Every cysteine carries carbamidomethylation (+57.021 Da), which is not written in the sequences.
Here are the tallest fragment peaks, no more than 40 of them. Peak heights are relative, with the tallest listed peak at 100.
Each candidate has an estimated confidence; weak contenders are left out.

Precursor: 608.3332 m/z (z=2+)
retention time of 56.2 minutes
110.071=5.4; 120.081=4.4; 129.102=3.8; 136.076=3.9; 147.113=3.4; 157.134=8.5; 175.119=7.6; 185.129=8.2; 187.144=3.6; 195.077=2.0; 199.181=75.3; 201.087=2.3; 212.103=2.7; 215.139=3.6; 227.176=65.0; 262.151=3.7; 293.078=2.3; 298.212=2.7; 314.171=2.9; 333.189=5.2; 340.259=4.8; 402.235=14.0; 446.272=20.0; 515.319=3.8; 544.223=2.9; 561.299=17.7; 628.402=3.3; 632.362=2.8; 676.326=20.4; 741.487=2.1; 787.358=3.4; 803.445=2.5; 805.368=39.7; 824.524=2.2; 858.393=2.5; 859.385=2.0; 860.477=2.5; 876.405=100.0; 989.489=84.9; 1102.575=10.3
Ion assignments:
175.119: y1 +R
262.151: y2 +S
333.189: y3 +A
446.272: y4 +L
561.299: y5 +D
676.326: y6 +D
805.368: y7 +E
876.405: y8 +A
989.489: y9 +I
1102.575: y10 +L
227.176: b2 +IL
340.259: b3 +I
787.358: y7-18
858.393: y8-18
859.385: y8-17
199.181: a2
157.134: internal-IA-28
185.129: internal-IA
201.087: internal-AE
298.212: internal-LIA
314.171: internal-IAE
ID: ILIAEDDLASR (prob. 99%)
PTMs: none; Calculated monoisotopic mass: 1214.6507 Da; Matched intensity: 87%; Bond coverage: 10 of 10; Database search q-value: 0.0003; Taxon: Dehalobacter restrictus

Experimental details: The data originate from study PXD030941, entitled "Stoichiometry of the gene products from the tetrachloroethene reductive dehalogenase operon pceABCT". The sample originates from Dehalobacter restrictus. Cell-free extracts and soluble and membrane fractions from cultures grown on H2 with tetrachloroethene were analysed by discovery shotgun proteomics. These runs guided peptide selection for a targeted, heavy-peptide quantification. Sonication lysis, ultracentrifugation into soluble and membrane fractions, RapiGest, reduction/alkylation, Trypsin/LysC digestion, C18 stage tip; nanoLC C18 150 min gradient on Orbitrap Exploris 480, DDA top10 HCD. The peptides come from proteins digested with trypsin. Setup: Orbitrap Exploris 480, HCD.